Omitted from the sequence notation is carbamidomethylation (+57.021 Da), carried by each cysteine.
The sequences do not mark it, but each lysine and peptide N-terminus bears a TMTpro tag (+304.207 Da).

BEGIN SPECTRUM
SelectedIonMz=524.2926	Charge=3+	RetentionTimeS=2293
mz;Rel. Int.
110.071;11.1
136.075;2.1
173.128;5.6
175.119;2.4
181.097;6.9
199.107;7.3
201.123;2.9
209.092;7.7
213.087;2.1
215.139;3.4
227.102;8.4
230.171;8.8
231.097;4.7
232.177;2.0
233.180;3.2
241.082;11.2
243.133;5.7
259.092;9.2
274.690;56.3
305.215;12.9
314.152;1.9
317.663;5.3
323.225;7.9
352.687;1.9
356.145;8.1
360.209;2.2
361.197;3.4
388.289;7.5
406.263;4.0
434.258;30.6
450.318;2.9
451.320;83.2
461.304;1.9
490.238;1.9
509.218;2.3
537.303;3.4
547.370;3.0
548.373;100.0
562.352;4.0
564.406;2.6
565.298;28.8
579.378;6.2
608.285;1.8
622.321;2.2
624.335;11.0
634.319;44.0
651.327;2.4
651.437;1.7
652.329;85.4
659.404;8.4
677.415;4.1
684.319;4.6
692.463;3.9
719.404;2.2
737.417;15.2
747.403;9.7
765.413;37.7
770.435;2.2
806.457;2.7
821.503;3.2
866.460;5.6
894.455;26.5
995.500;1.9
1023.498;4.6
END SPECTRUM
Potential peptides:
- EMSLEEPK [confident]
Modified residues: only the fixed ones
Elemental formula: C56[13C]14H117N11[15N]4O22S
Error: -0.6 ppm
Intensity explained: 85%
Backbone bonds with an ion: 7 of 7
Observed mass: 1569.856 Da
Stretches of unproven order: none
Fragment ions: 451.320 is y(1)+, 548.373 is y(2)+, 274.690 is y(2)++, 677.415 is y(3)+, 806.457 is y(4)+, 434.258 is b(1)+, 565.298 is b(2)+, 652.329 is b(3)+, 765.413 is b(4)+, 894.455 is b(5)+, 1023.498 is b(6)+, 659.404 is y(3)-H2O+, 634.319 is b(3)-H2O+, 747.403 is b(4)-H2O+, 406.263 is a(1)+, 537.303 is a(2)+, 624.335 is a(3)+, 737.417 is a(4)+, 866.460 is a(5)+, 995.500 is a(6)+, 173.128 is internal SL-CO, 199.107 is internal EP-CO, 201.123 is internal SL, 209.092 is internal EP-H2O, 215.139 is internal LE-CO, 227.102 is internal EP, 231.097 is internal EE-CO, 241.082 is internal EE-H2O, 243.133 is internal LE, 259.092 is internal EE, 356.145 is internal EEP, 305.215 is tag ion

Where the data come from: Taxonomy: Homo sapiens. Conditions of this sample: material: cells. Digestion of the proteins employed trypsin. These are HCD spectra.